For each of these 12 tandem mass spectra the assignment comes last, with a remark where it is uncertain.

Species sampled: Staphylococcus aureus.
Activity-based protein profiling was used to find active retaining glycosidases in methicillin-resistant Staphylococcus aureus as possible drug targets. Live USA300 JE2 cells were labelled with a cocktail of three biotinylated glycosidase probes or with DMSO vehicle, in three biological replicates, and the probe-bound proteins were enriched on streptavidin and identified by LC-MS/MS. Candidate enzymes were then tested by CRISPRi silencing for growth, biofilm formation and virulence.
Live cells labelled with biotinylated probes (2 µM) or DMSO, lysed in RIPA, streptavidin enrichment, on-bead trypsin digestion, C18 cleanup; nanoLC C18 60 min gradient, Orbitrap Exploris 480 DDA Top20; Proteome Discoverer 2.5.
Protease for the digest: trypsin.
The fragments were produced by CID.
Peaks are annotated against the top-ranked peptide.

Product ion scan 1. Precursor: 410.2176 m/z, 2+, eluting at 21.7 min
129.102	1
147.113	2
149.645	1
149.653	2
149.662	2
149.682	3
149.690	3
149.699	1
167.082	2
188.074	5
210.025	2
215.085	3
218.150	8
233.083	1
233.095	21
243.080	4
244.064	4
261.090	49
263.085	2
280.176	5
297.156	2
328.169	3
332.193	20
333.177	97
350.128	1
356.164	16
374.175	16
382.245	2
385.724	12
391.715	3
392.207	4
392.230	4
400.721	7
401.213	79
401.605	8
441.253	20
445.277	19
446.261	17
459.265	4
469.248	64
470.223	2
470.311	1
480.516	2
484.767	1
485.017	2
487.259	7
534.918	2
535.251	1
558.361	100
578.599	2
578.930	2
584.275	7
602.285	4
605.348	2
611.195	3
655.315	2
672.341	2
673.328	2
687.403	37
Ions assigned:
129.102	y_1-H2O
147.113	y_1
218.150	y_2
233.095	a_2
243.080	b_2-H2O
261.090	b_2
280.176	y_5²⁺
333.177	y_3
356.164	b_3-H2O
374.175	b_3
401.213	parent-H2O²⁺
446.261	y_4
459.265	a_4
469.248	b_4-H2O
487.259	b_4
584.275	b_5-H2O
602.285	b_5
655.315	b_6-H2O
673.328	b_6
Putative peptide: EMLIDAK, 0.98
Chemical formula: C35H62N8O12S; Theoretical neutral mass: 818.4208 Da; Precursor mass error: -0.2 ppm; Share of listed intensity explained: 58%; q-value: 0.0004; Protein: Fructose-bisphosphate aldolase (fba, P67477)

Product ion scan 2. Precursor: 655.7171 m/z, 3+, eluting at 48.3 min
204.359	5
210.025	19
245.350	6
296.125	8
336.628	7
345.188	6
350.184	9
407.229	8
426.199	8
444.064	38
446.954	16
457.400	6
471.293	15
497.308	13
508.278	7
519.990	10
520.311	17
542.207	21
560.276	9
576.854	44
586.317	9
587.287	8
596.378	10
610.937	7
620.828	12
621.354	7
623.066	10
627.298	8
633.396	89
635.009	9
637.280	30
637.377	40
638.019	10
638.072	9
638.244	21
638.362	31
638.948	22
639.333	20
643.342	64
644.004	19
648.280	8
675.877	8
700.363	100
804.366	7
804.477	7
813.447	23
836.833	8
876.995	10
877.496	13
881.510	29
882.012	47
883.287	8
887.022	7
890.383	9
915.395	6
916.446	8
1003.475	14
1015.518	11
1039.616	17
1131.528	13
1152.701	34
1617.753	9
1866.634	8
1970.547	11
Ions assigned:
407.229	y_9²⁺
471.293	y_5
497.308	b_6
586.317	y_6
596.378	b_7
643.342	y_7
700.363	y_8
813.447	y_9
876.995	y_20²⁺
877.496	y_20²⁺ iso1
1039.616	b_12
1152.701	b_13
Putative peptide: VLGGGIVSGSLVLIGGDPGIGK, 0.90
Chemical formula: C88H153N23O27; Theoretical neutral mass: 1964.1306 Da; Precursor mass error: -0.6 ppm; Share of listed intensity explained: 28%; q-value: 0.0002

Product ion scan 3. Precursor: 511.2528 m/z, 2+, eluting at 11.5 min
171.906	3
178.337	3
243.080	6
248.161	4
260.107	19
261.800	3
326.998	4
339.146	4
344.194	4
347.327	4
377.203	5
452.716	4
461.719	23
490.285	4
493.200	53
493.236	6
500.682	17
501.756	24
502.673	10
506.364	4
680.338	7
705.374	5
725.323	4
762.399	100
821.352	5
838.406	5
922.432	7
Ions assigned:
248.161	y_2
260.107	b_2
377.203	y_3
452.716	y_8-H2O²⁺
461.719	y_8²⁺
490.285	y_4
705.374	y_6
762.399	y_7
922.432	y_8
Putative peptide: VC[Carbamidomethyl]GSQIETK, 0.99
Chemical formula: C41H72N12O16S; Theoretical neutral mass: 1020.4910 Da; Precursor mass error: +0.1 ppm; Share of listed intensity explained: 51%; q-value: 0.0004

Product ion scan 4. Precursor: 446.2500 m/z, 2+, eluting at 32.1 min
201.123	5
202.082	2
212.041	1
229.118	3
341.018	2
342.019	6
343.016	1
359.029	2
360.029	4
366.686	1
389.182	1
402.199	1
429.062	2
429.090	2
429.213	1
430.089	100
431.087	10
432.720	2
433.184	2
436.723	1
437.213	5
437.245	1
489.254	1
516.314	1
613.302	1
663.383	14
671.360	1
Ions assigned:
201.123	a_2
229.118	b_2
437.245	parent-H2O²⁺
516.314	y_4
663.383	y_5
Putative peptide: DIFQQLK, 0.90
Chemical formula: C41H66N10O12; Theoretical neutral mass: 890.4862 Da; Precursor mass error: -0.8 ppm; Share of listed intensity explained: 14%; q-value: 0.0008

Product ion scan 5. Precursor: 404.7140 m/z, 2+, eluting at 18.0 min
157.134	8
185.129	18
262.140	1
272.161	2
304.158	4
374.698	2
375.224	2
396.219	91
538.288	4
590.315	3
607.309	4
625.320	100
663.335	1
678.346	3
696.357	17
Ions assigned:
590.315	y_6
Putative peptide: FAGIGESK, 0.60

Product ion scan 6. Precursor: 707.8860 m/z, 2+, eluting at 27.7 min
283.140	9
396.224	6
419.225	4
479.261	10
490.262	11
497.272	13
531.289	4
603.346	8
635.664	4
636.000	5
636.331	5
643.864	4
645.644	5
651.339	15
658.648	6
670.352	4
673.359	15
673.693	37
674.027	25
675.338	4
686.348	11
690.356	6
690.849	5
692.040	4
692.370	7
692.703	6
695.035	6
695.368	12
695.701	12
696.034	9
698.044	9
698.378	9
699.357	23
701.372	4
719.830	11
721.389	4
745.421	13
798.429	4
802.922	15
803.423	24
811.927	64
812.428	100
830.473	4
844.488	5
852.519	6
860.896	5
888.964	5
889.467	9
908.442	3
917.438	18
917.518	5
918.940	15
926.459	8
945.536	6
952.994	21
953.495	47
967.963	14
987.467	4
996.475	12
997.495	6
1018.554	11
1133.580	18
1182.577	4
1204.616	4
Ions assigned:
531.289	y_4
651.339	y_11²⁺
670.352	b_6
745.421	y_6
844.488	y_7
945.536	y_8
Putative peptide: INNQTVTLQDLR, 0.90
Chemical formula: C59H103N19O21; Theoretical neutral mass: 1413.7576 Da; Precursor mass error: -0.1 ppm; Share of listed intensity explained: 6%; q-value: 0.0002

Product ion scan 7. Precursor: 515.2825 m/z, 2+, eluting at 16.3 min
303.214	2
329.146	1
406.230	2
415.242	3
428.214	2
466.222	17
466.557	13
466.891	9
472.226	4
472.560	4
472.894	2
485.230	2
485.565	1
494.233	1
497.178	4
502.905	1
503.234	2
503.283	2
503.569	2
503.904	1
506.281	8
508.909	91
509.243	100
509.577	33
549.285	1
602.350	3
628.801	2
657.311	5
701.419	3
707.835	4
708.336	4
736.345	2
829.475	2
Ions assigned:
329.146	b_3
415.242	y_7²⁺
428.214	b_4
503.283	y_4
506.281	parent-H2O²⁺
602.350	y_5
701.419	y_6
829.475	y_7
Putative peptide: AEQVVENIK, 0.90
Chemical formula: C44H76N12O16; Theoretical neutral mass: 1028.5502 Da; Precursor mass error: +0.2 ppm; Share of listed intensity explained: 7%; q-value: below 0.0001; Protein: Aldo-keto reductase (iolS, A0A0U1MF10)

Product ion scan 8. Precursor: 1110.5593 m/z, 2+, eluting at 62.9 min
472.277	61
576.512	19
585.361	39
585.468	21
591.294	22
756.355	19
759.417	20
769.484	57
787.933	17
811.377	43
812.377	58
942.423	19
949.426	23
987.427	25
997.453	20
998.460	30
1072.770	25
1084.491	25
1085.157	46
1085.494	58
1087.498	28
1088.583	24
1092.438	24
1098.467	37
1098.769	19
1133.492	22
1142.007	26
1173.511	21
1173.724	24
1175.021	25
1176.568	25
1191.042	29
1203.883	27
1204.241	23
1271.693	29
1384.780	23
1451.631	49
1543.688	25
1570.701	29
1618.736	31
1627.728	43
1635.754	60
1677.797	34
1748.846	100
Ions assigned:
472.277	y_4
585.361	y_5
769.484	y_7
949.426	b_9
1271.693	y_11
1384.780	y_12
1451.631	b_13
1618.736	b_15-NH3
1635.754	b_15
1748.846	b_16
Putative peptide: EASSNEAFLEEMIALLPEVK, 0.90
Chemical formula: C98H158N22O34S; Theoretical neutral mass: 2219.1032 Da; Precursor mass error: +0.4 ppm; Share of listed intensity explained: 33%; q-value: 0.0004; Protein: Imidazolonepropionase (hutI, P64417)

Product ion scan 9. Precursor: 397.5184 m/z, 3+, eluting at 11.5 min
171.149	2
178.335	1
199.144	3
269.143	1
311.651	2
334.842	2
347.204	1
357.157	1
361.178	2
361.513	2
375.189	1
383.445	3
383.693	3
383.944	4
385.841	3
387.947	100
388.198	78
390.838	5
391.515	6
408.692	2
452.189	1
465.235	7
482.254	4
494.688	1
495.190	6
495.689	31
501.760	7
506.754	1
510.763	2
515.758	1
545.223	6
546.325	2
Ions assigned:
347.204	y_3
357.157	b_6²⁺
391.515	parent-H2O³⁺
408.692	y_7²⁺
465.235	y_8²⁺
506.754	y_9-H2O²⁺
515.758	y_9²⁺
Putative peptide: C[Carbamidomethyl]TLSNHMTAR, 0.90
Chemical formula: C46H79N17O16S2; Theoretical neutral mass: 1189.5332 Da; Precursor mass error: +0.1 ppm; Share of listed intensity explained: 7%; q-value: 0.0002

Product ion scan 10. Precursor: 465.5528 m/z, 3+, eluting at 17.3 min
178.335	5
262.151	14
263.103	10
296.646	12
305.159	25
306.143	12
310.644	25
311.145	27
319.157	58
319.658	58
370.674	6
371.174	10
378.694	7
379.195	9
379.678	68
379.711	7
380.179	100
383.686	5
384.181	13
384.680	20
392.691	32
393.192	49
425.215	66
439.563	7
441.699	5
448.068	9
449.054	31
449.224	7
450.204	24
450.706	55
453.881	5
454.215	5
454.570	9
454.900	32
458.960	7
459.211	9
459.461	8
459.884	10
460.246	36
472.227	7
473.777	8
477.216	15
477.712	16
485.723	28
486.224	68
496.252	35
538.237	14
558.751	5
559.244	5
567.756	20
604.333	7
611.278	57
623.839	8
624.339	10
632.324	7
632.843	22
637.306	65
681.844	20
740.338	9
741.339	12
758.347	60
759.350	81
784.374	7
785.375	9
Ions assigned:
262.151	y_2
263.103	FD internal
306.143	y_5²⁺
310.644	b_6-NH3²⁺
319.157	b_6²⁺
370.674	y_6-H2O²⁺
379.678	y_6²⁺
383.686	b_7-H2O²⁺
384.181	b_7-NH3²⁺
392.691	b_7²⁺
425.215	y_3
450.204	b_8²⁺
485.723	b_9²⁺
496.252	y_4
538.237	b_5
611.278	y_5
637.306	b_6
740.338	y_6-H2O
758.347	y_6
784.374	b_7
Putative peptide: THNQGVFDAYSR, 0.99
Chemical formula: C60H87N19O20; Theoretical neutral mass: 1393.6375 Da; Precursor mass error: -0.6 ppm; Share of listed intensity explained: 41%; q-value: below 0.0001; Protein: Formate acetyltransferase (pflB, Q99WZ7)

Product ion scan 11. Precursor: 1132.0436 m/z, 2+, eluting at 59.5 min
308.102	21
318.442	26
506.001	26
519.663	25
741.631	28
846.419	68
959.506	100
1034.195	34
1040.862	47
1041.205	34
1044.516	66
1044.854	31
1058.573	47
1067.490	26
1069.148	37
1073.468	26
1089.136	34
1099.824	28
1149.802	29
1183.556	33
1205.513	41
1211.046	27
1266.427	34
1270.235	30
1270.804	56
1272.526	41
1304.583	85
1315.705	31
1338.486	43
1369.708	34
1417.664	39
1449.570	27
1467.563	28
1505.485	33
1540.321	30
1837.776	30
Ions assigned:
846.419	y_7
959.506	y_8
1058.573	y_9
1205.513	b_11
1304.583	b_12
1417.664	b_13
Putative peptide: [Gln->pyro-Glu]-QDMSQFGDSLLVINDEEIVK, 0.60

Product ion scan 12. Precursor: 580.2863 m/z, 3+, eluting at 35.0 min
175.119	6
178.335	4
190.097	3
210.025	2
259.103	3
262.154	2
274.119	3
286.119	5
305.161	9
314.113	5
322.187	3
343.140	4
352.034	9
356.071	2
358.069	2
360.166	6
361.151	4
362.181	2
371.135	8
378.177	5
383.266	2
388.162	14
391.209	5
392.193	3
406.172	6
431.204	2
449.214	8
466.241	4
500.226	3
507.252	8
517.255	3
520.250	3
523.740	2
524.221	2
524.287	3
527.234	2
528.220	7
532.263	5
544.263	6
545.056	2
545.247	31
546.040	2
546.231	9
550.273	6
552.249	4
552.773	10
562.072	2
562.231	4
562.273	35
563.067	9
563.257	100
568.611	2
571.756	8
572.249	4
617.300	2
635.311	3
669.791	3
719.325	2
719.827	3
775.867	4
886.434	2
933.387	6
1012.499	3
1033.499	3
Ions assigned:
175.119	y_1
262.154	y_2
383.266	b_4
507.252	y_5
617.300	y_6-H2O
635.311	y_6
669.791	y_12-H2O²⁺
719.325	y_13-H2O²⁺
719.827	y_13-H2O²⁺ iso1
775.867	y_14-H2O²⁺
886.434	b_8
1033.499	b_9
Putative peptide: VALVEMQDFAQGTSSR, 0.90
Chemical formula: C73H119N21O26S; Theoretical neutral mass: 1737.8356 Da; Precursor mass error: +0.9 ppm; Share of listed intensity explained: 9%; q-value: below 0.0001; Protein: Aerobic glycerol-3-phosphate dehydrogenase (glpD, Q99UH2)